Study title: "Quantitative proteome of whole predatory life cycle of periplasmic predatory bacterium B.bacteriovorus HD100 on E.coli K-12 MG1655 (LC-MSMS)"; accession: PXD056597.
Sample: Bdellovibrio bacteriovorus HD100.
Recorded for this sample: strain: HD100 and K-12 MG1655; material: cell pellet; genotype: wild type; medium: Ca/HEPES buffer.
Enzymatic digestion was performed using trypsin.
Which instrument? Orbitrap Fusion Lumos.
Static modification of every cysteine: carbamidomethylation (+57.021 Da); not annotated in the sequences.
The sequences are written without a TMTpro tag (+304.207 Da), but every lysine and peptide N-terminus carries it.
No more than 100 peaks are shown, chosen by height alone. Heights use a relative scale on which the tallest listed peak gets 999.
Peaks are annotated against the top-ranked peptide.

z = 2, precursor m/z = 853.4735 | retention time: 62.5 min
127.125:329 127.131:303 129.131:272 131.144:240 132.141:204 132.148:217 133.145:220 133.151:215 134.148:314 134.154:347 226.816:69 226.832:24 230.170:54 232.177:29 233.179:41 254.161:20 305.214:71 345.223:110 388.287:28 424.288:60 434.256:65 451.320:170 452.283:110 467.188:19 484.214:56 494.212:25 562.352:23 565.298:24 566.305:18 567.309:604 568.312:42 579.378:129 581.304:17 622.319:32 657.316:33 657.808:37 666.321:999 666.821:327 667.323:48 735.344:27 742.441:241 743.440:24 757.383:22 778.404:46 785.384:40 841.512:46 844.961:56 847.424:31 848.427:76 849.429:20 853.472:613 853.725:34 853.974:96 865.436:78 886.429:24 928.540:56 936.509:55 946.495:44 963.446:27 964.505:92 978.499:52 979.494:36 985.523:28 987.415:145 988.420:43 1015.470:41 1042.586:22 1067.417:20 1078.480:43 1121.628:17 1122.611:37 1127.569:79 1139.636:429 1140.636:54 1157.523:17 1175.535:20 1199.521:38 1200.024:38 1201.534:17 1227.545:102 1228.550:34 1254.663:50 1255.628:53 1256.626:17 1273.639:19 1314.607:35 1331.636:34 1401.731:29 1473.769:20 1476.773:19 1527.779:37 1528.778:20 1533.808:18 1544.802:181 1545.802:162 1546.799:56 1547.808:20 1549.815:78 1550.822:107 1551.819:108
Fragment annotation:
ion	m/z
y1 +K	451.320
y2 +Q	579.378
y3 +Y	742.441
y4 +V	841.512
y5 +S	928.540
y6 +N	1042.586
y7 +P	1139.636
y8 +D	1254.663
b1 +F	452.283
b2 +D	567.309
b4 +PN	778.404
b5 +S	865.436
b6 +V	964.505
b7 +Y	1127.569
b8 +Q	1255.628
y2-NH3	562.352
y7-H2O	1121.628
y7-NH3	1122.611
b5-H2O	847.424
b6-H2O	946.495
a1	424.288
a6	936.509
parent-NH3++	844.961
parent++	853.472
whole tag	305.214
tag reporter	127.125
tag reporter	127.131
tag reporter	129.131
tag reporter	131.144
tag reporter	132.141
tag reporter	132.148
tag reporter	133.145
tag reporter	133.151
tag reporter	134.148
tag reporter	134.154
b2 M+1	568.312
y3 M+1	743.440
parent++ M+1	853.974
y7 M+1	1140.636
b8 M+1	1256.626
Candidate sequences:
1. FDPNSVYQK - 99%
Modifications: only the fixed ones; Chemical formula: C66[13C]14H122N14[15N]4O22; Monoisotopic mass: 1704.9332 Da; Error: -0.5 ppm; From protein: Succinylglutamic semialdehyde dehydrogenase (astD, Q6MRF6); Position in protein: 381-389; Taxon: Bdellovibrio bacteriovorus; Precursor neutral mass: 1704.932 Da
Probable co-eluting peptide: EMGYTEPDPRDDLSGMDVAR (3+, m/z 853.40): y3 345.223, b2 565.298, b3 622.319, y7 735.344, b4 785.384, y8 848.427, b5 886.429, b6 1015.470, y10 1078.480, b8 1227.545, y12 1331.636